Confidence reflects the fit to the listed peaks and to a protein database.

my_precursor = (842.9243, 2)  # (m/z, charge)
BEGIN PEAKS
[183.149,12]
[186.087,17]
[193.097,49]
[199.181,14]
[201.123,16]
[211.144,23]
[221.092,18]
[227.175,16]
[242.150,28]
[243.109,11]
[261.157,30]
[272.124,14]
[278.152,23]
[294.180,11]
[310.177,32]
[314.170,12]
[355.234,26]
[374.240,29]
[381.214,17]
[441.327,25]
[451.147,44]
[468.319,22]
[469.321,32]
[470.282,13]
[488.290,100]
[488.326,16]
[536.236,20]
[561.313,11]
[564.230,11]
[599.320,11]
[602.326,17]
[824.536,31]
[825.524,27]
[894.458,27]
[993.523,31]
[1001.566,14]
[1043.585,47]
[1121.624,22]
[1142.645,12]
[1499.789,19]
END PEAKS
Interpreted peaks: 310.177: y2 +YK; 381.214: y3 +A; 894.458: y8; 993.523: y9 +V; 1121.624: y10 +K; 561.313: y10++; 221.092: b2 +GY; 451.147: b4 +DD; 564.230: b5 +I; 193.097: a2; 536.236: a5; 272.124: int(VGD); 314.170: int(IEA)
Possible identities: {"GYDDIKVGDVIEAYK": "high, 99%"}
Modifications: none; Molecular formula: C76H117N17O26; Precursor error: -0.9 ppm; Cleavages seen: 7 of 14; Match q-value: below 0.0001

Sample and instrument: The sample was obtained from Chlorobaculum tepidum TLS. Conditions of this sample: material: whole cell lysate; time: 20 hours post incubation. Enzyme: trypsin. Fragmented using HCD.